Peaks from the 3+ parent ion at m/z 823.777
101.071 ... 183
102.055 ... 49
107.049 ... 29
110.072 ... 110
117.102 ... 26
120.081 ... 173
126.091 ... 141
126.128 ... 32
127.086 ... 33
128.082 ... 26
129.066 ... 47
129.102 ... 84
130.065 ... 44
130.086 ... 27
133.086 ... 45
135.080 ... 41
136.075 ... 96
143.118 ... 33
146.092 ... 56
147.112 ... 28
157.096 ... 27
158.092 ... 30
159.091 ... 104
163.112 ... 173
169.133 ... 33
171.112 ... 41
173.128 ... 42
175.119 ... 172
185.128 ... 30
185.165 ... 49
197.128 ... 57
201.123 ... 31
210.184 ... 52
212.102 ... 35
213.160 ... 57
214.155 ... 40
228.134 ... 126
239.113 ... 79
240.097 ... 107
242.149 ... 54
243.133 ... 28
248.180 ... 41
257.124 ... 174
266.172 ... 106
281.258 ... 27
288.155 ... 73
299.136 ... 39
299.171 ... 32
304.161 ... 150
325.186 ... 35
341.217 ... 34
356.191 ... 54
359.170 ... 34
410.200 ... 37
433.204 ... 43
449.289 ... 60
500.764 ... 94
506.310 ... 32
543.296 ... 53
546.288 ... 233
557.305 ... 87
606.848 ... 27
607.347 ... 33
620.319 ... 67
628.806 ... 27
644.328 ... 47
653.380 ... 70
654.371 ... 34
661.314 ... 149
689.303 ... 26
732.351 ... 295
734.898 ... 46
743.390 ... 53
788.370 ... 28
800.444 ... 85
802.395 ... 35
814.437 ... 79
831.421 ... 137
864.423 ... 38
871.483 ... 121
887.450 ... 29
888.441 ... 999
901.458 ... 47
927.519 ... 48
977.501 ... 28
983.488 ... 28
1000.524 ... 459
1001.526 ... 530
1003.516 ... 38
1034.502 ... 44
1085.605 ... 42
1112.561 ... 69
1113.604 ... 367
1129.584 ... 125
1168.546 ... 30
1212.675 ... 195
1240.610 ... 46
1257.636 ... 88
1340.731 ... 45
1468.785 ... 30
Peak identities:
| m/z | ion |
|---|---|
| 175.119 | y1 +R |
| 304.161 | y2 +E |
| 433.204 | y3 +E |
| 546.288 | y4 +I |
| 661.314 | y5 +D |
| 732.351 | y6 +A |
| 831.421 | y7 +V |
| 888.441 | y8 +G |
| 1001.526 | y9 +I |
| 1129.584 | y10 +Q |
| 1257.636 | y11 +Q |
| 213.160 | b2 +LV |
| 449.289 | b4 +VH |
| 506.310 | b5 +G |
| 653.380 | b6 +F |
| 800.444 | b7 +F |
| 871.483 | b8 +A |
| 1000.524 | b9 +E |
| 500.764 | b9++ |
| 1113.604 | b10 +L |
| 557.305 | b10++ |
| 1212.675 | b11 +V |
| 606.848 | b11++ |
| 1340.731 | b12 +Q |
| 1468.785 | b13 +Q |
| 734.898 | b13++ |
| 158.092 | y1-NH3 |
| 1112.561 | y10-NH3 |
| 1240.610 | y11-NH3 |
| 620.319 | y11-H2O++ |
| 185.165 | a2 |
| 129.102 | internal GV-CO |
| 143.118 | internal IG-CO |
| 157.096 | internal GV |
| 171.112 | internal IG |
| 214.155 | internal QI-CO |
| 228.134 | internal VQ |
| 242.149 | internal QI |
| 243.133 | internal EL |
| 257.124 | internal QQ |
| 299.171 | internal QIG |
| 341.217 | internal LVQ |
| 356.191 | internal VQQ |
| 101.071 | immonium Q |
| 102.055 | immonium E |
| 110.072 | immonium H |
| 120.081 | immonium F |
| 607.347 | b11++ isotope |
Peptide matches:
1. LVVHGFFAELVQQIGVADIEER (99%)
Modifications: none
Elemental formula: C113H177N29O33
Monoisotopic mass: 2468.3064 Da
Backbone bonds with an ion: 19 of 21
From protein: SUF system FeS cluster assembly SufBD core domain-containing protein (SCO1924, Q9XAD2)
Position in protein: 359-380
Species: Streptomyces coelicolor
Neutral mass: 2468.309 Da
Order not fixed by the main ion series: L1-V2, V3-H4

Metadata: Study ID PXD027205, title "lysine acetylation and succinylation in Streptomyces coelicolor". Species sampled: Streptomyces coelicolor. The sample: strain: M145; material: mycelium cells; medium: TSB with 50 mM glucose; time: log phase, 2 days. enzyme=trypsin. Fragment spectra were generated by HCD and measured on Q Exactive HF-X.